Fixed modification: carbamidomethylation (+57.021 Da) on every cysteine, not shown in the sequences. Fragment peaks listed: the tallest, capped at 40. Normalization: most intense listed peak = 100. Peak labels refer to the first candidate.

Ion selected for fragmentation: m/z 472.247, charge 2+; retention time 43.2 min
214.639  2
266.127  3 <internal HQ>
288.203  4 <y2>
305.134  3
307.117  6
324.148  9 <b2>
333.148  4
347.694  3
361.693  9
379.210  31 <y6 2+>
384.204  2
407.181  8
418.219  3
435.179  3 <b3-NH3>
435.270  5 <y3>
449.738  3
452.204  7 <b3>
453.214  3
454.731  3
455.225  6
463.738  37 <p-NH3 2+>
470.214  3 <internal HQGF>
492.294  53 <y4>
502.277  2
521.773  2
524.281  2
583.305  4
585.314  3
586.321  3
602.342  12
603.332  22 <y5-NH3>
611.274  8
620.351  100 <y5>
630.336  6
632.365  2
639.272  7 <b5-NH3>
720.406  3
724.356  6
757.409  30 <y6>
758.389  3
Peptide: WHQGFLR - 99%
Theoretical neutral mass: 942.4824 Da
Matched intensity: 74%
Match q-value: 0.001
Neutral mass: 942.479 Da
Specificity: one end was not made by the enzyme
Residues whose order the peaks leave open: L6-R7

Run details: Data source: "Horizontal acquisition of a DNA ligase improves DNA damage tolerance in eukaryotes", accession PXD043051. The biological source of the sample is Adineta vaga. The sample was digested using trypsin. For these measurements the instrument was timsTOF Pro.